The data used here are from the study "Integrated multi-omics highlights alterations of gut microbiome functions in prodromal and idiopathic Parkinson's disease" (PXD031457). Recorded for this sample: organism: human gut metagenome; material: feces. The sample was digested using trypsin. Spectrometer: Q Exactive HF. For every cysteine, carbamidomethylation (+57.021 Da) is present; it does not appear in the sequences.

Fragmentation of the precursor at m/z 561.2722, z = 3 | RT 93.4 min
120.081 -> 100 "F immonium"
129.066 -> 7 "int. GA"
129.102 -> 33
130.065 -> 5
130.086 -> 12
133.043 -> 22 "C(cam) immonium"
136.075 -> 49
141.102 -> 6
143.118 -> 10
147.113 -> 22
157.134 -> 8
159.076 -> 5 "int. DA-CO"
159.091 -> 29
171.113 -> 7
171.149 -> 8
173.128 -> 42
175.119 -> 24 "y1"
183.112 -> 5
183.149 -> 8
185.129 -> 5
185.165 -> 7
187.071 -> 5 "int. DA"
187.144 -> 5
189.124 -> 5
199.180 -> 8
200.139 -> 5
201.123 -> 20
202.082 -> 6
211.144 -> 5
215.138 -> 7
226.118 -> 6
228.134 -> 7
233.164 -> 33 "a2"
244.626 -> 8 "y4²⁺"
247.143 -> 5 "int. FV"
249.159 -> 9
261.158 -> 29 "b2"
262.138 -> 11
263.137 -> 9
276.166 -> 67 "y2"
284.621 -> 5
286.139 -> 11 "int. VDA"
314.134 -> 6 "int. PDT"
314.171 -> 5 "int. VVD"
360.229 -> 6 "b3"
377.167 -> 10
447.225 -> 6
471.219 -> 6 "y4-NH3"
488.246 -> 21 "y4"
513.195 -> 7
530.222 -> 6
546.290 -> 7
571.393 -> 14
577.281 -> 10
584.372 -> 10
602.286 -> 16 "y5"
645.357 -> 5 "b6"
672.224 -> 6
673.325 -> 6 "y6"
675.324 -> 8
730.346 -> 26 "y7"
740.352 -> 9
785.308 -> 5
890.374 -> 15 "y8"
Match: LFVVDAFCGANPDTR, 99%
Modified residues: only the fixed ones
Molecular formula: C74H112N20O23S
Precursor mass error: +1.1 ppm
Backbone bonds with an ion: 10 of 14
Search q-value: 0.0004
Stretches of unproven order: L1-F2, V4-A6, P12-D13